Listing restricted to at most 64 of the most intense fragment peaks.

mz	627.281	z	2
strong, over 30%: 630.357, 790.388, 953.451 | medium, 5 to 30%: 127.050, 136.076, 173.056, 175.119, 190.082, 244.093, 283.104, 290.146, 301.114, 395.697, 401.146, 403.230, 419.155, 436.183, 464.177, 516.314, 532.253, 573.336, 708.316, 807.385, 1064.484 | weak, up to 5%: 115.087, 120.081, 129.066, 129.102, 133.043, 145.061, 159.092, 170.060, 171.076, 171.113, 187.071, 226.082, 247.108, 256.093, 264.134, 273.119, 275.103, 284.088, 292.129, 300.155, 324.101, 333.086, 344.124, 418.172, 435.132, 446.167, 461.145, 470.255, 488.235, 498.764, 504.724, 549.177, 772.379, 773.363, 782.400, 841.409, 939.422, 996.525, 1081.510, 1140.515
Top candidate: GDQYC(+57.02)GGLLDR
Estimated probability: 0.99
Runners-up: none
Chemical formula: C51H80N16O19S
Intensity explained: 79%
Bond coverage: 9 of 10
Source protein: Procollagen C-endopeptidase enhancer 2 (PCOLCE2, Q9UKZ9)
Peaks accounted for:
- y1 +R, 175.119
- y2 +D, 290.146
- y3 +L, 403.230
- y4 +L, 516.314
- y5 +G, 573.336
- y6 +G, 630.357
- y7 +C(+57.02), 790.388
- y7²⁺, 395.697
- y8 +Y, 953.451
- y9 +Q, 1081.510
- b2 +GD, 173.056
- b3 +Q, 301.114
- b4 +Y, 464.177
- y7-H2O, 772.379
- y7-NH3, 773.363
- y9-NH3, 1064.484
- y9-H2O²⁺, 532.253
- b3-H2O, 283.104
- b3-NH3, 284.088
- b4-H2O, 446.167
- a2, 145.061
- a3, 273.119
- a4, 436.183
- int GL, 171.113
- int DQ, 244.093
- int QY-CO, 264.134
- int QY, 292.129
- int YC(+57.02), 324.101
- imm C(cam), 133.043
- imm Y, 136.076

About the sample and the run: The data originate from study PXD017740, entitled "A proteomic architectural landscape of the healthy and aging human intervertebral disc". In terms of species, the sample is from Homo sapiens. Peptides were produced with trypsin as the protease. Fragment spectra were generated by HCD and measured on Orbitrap Fusion Lumos.